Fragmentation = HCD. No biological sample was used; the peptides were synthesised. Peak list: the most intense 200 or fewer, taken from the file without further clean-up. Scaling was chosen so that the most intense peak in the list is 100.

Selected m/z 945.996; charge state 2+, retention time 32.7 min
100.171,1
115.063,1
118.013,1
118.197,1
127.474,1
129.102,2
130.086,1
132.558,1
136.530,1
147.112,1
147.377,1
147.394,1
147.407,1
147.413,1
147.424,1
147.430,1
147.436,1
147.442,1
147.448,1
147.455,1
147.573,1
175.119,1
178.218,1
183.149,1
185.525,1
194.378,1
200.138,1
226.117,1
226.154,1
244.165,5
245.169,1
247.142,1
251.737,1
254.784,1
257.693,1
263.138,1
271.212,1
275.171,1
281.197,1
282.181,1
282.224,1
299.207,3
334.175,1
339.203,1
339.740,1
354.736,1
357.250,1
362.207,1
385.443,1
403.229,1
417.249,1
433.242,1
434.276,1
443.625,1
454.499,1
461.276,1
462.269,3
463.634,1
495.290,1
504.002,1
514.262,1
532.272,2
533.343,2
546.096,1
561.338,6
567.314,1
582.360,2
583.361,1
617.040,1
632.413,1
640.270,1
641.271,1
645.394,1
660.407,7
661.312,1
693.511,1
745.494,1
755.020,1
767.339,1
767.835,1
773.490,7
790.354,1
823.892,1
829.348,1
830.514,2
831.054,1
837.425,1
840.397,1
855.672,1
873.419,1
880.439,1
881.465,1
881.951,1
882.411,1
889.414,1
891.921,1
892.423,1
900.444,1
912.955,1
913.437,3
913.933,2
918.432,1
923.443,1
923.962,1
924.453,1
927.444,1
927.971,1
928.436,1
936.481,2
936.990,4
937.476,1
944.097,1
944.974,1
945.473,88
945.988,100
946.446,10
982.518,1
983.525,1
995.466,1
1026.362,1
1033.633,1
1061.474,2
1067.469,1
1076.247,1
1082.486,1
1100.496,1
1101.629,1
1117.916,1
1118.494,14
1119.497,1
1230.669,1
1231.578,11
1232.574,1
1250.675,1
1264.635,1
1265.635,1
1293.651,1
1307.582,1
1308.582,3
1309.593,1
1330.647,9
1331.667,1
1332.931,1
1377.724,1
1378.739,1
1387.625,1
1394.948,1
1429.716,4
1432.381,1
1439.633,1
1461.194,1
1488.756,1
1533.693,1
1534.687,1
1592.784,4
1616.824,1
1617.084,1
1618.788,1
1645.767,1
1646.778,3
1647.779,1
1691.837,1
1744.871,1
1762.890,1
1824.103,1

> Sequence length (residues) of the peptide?
18 amino acid residues.

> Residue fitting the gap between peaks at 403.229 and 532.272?
gap=129.043; residue=glutamate (E); residue mass=129.043

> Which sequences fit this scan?
KAVYVVIGDGVEEEQGAK
Confidence: firm

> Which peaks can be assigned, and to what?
[(129.102, "y1-H2O+"), (130.086, "y1-NH3+"), (147.112, "y1+"), (200.138, "b2+"), (263.138, "int(VY)"), (271.212, "a3+"), (275.171, "y3+"), (281.197, "b3-H2O+"), (282.181, "b3-NH3+"), (299.207, "b3+"), (334.175, "int(AVY)"), (362.207, "int(VYV)"), (403.229, "y4+"), (433.242, "int(AVYV)"), (434.276, "a4+"), (461.276, "int(VYVV)"), (462.269, "b4+"), (514.262, "y5-H2O+"), (532.272, "y5+"), (533.343, "a5+"), (561.338, "b5+"), (632.413, "a6+"), (660.407, "b6+"), (661.312, "y6+"), (745.494, "a7+"), (773.490, "b7+"), (790.354, "y7+"), (830.514, "b8+"), (837.425, "b16++"), (881.951, "y17++"), (928.436, "y9-H2O+"), (936.990, "precursor-H2O++"), (945.988, "precursor++"), (1061.474, "y10+"), (1101.629, "b11+"), (1118.494, "y11+"), (1119.497, "y11+ isotope"), (1230.669, "b12+"), (1231.578, "y12+"), (1232.574, "y12+ isotope"), (1330.647, "y13+"), (1429.716, "y14+"), (1488.756, "b14+"), (1592.784, "y15+"), (1616.824, "b15+"), (1691.837, "y16+"), (1744.871, "b17+"), (1762.890, "y17+")]

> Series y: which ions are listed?
y1, y3, y4, y5, y6, y7, y10, y11, y12, y13, y14, y15, y16 and y17.